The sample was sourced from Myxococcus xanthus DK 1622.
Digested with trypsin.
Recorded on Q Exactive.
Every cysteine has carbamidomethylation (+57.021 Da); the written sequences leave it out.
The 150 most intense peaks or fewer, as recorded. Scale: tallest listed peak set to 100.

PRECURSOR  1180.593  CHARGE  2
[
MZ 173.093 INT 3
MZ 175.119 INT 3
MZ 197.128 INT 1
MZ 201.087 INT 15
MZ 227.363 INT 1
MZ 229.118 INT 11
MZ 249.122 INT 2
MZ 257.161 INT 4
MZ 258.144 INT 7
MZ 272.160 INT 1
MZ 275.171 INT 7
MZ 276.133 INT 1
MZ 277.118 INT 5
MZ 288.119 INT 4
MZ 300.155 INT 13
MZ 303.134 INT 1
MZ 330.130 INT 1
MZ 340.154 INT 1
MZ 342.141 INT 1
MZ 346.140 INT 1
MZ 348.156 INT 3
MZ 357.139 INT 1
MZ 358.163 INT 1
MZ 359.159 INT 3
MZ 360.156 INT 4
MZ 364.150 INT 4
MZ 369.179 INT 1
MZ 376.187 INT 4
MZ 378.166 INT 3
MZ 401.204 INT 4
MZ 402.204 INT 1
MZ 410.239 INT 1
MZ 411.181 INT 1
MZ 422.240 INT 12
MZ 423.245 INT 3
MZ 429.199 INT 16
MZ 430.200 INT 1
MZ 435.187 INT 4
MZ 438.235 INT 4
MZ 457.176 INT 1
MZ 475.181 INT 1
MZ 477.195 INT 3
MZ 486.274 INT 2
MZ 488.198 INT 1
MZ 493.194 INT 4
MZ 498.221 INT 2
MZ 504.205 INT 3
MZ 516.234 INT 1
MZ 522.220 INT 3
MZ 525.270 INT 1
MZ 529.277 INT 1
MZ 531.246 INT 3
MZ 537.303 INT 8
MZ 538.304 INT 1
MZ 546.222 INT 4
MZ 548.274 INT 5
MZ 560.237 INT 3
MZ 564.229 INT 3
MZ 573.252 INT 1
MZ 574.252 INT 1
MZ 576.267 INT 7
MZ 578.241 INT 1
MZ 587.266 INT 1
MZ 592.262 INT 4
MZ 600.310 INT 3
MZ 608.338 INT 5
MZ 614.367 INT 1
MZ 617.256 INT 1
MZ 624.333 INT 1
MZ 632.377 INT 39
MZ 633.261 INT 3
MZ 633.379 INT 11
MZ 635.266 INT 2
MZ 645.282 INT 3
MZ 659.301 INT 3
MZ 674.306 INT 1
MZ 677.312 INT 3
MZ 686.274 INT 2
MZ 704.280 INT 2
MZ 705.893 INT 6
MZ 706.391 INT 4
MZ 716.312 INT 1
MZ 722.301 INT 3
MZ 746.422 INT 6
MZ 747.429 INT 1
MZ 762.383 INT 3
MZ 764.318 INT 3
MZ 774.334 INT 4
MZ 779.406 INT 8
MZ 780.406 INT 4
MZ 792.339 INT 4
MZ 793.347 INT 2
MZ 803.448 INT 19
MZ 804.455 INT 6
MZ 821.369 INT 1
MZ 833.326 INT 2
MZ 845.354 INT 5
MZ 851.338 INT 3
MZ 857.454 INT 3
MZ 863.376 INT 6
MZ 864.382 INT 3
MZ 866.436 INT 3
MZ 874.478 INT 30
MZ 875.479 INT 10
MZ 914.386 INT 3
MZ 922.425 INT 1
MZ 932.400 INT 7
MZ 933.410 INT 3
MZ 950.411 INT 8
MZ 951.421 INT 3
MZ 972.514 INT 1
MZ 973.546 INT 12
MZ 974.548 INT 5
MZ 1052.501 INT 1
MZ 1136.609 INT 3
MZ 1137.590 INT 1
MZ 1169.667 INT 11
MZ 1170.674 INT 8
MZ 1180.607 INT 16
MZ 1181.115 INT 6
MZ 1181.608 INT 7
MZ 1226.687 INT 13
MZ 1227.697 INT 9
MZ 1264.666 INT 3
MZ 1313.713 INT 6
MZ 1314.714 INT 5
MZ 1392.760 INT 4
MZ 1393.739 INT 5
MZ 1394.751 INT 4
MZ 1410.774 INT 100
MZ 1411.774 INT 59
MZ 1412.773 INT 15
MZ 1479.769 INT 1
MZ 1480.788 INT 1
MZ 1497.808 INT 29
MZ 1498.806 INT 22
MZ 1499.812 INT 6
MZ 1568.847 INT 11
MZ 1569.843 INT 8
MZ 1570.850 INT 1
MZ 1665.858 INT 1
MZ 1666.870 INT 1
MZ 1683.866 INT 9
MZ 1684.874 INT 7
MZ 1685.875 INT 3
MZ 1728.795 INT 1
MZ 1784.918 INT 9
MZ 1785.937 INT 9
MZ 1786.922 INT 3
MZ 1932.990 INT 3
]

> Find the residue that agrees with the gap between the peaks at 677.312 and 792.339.
The peaks are 115.027 apart, matching aspartate (D) with residue mass 115.027.

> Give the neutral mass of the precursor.
2359.171 Da = 2 × (m/z − 1.00728).

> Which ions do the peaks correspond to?
173.093: a2
197.128: internal PV
201.087: b2
229.118: internal EV
249.122: internal FT
257.161: y2-18
258.144: y2-17
272.160: a3
275.171: y2
276.133: internal FQ
277.118: internal EF
288.119: internal TDA
300.155: b3
346.140: internal FTD-18
358.163: internal EVE
360.156: internal EFT-18
364.150: internal FTD
376.187: internal VEF
378.166: internal EFT
401.204: a4
402.204: a4 M+1
422.240: y3
423.245: y3 M+1
429.199: b4
430.200: b4 M+1
435.187: internal FTDA
438.235: internal PSGPV
486.274: internal PLFQ
493.194: internal EFTD
537.303: internal PSGPVV
538.304: internal PSGPVV M+1
548.274: a5
576.267: b5
632.377: y5
633.379: y5 M+1
659.301: b6-18
677.312: b6
705.893: y14^2
706.391: y14^2 M+1
746.422: y6
747.429: y6 M+1
774.334: b7-18
792.339: b7
793.347: b7 M+1
803.448: y7
804.455: y7 M+1
857.454: y8-17
863.376: b8
864.382: b8 M+1
874.478: y8
875.479: y8 M+1
932.400: b9-18
933.410: b9-18 M+1
950.411: b9
951.421: b9 M+1
973.546: y9
974.548: y9 M+1
1169.667: y11
1170.674: y11 M+1
1226.687: y12
1227.697: y12 M+1
1313.713: y13
1314.714: y13 M+1
1392.760: y14-18
1393.739: y14-17
1394.751: y14-17 M+1
1410.774: y14
1411.774: y14 M+1
1412.773: y14 M+2
1480.788: y15-17
1497.808: y15
1498.806: y15 M+1
1499.812: y15 M+2
1568.847: y16
1569.843: y16 M+1
1570.850: y16 M+2
1665.858: y17-18
1666.870: y17-18 M+1
1683.866: y17
1684.874: y17 M+1
1685.875: y17 M+2
1728.795: b18
1784.918: y18

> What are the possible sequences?
#1 AEVEFTDASPSGPVVAGNPLFQK	0.99

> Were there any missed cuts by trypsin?
The peptide contains none.

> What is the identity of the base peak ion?
The signal at m/z 1410.774 is annotated y14: the last 14 residues (PSGPVVAGNPLFQK), charge 1+.

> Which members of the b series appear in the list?
b2, b3, b4, b5, b6, b7, b8, b9 and b18.

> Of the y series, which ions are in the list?
y2, y3, y5, y6, y7, y8, y9, y11, y12, y13, y14, y15, y16, y17 and y18.